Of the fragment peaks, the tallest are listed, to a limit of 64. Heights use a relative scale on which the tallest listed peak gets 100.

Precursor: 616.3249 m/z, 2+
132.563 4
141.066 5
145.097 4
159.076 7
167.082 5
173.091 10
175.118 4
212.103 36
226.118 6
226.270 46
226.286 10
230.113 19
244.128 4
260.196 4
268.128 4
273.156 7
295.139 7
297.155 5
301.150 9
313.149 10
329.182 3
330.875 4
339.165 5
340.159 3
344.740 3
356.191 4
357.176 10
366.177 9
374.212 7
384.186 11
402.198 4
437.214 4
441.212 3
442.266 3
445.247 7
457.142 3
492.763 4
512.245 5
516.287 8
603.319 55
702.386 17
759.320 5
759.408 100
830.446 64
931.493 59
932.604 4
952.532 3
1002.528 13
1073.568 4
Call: ASAATAGVSAAGAAR
P(correct): 99%
Alternative assignments: -
Calculated mass: 1230.6317 Da
Matched intensity: 75%
Cleavages seen: 11 of 14
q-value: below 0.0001
Order not fixed by the main ion series: A1-S2, G12-A14
Peaks accounted for:
132.563 4 ?
141.066 5 b(2)-H2O
145.097 4 AT-CO internal
159.076 7 b(2)
167.082 5 ?
173.091 10 AT internal
175.118 4 y(1)
212.103 36 b(3)-H2O
226.118 6 AAT-H2O internal
226.270 46 ?
226.286 10 ?
230.113 19 b(3)
244.128 4 AAT internal
260.196 4 ?
268.128 4 ?
273.156 7 a(4)
295.139 7 ?
297.155 5 ?
301.150 9 b(4)
313.149 10 ?
329.182 3 TAGV internal
330.875 4 ?
339.165 5 ?
340.159 3 ?
344.740 3 ?
356.191 4 ?
357.176 10 ?
366.177 9 ?
374.212 7 y(4)
384.186 11 b(5)-H2O
402.198 4 b(5)
437.214 4 ?
441.212 3 ?
442.266 3 ?
445.247 7 y(5)
457.142 3 ?
492.763 4 y(12)-H2O++
512.245 5 b(7)-H2O
516.287 8 y(6)
603.319 55 y(7)
702.386 17 y(8)
759.320 5 ?
759.408 100 y(9)
830.446 64 y(10)
931.493 59 y(11)
932.604 4 ?
952.532 3 ?
1002.528 13 y(12)
1073.568 4 y(13)

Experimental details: Organisms in this study: Synechocystis sp. PCC 6803 and Chlamydomonas reinhardtii. Experimental condition: extract: co-immunoprecipitation eluate, in-gel trypsin digest. Proteolysis: trypsin. The peptide ions were fragmented by HCD.